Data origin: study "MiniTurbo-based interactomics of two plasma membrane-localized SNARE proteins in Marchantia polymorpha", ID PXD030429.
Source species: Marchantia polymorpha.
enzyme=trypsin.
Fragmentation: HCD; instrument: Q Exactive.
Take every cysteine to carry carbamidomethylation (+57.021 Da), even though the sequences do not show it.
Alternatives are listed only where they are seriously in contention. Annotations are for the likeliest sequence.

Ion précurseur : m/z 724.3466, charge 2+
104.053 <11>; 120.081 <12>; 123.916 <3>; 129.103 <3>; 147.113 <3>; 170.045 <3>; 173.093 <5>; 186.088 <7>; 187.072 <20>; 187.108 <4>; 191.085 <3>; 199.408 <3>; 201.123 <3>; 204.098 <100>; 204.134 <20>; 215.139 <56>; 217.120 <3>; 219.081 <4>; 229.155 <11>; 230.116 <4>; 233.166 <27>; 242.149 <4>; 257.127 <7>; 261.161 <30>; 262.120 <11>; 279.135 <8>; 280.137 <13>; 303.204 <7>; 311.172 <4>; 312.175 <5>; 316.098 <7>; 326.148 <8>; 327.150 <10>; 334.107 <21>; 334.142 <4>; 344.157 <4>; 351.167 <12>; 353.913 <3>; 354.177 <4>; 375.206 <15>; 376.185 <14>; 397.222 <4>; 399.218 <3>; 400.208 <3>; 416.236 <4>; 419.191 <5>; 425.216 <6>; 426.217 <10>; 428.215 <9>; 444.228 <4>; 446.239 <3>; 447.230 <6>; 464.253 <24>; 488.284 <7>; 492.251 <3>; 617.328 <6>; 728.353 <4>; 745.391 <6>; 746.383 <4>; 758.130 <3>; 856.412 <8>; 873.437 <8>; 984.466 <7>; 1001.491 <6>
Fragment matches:
334.107: b3
204.134: y2
104.053: imm M
428.215: y8-H2O^2
856.412: y8-NH3
873.437: y8
303.204: y3
984.466: y9-NH3
316.098: b3-H2O
488.284: y5
617.328: y6
745.391: y7
1001.491: y9
728.353: y7-NH3
219.081: b2
187.108: y2-NH3
191.085: a2
129.103: y1-H2O
492.251: y9-H2O^2
147.113: y1
Assignment: MSDLQQQEGQVGK
Probability: 99%
Molecular formula: C58H98N18O23S
Theoretical neutral mass: 1446.6773 Da
Explained intensity: 23%
Cleavages seen: 10 of 12
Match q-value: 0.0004
Neutral mass: 1446.679 Da